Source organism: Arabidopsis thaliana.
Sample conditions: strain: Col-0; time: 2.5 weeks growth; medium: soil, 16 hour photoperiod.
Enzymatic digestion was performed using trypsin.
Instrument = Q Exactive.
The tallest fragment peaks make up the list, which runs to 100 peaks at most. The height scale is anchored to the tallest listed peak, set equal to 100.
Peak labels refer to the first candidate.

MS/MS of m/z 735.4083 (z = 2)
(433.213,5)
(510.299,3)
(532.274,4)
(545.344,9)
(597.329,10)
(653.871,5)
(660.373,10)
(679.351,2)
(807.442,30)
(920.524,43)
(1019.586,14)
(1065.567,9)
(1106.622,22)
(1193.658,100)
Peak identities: 545.344 = y4, 660.373 = y5, 807.442 = y6, 920.524 = y7, 1019.586 = y8, 510.299 = y8 2+, 1106.622 = y9, 1193.658 = y10, 597.329 = y10 2+, 653.871 = y11 2+, 433.213 = b4-H2O, 532.274 = b5-H2O
Top candidate: YLSSVLFDELRK
Probability correct: 99%
Not ruled out: nothing close
Modifications: none
Error: +6.4 ppm
Backbone bonds with an ion: 8 of 11
Order taken from the database: E9-K12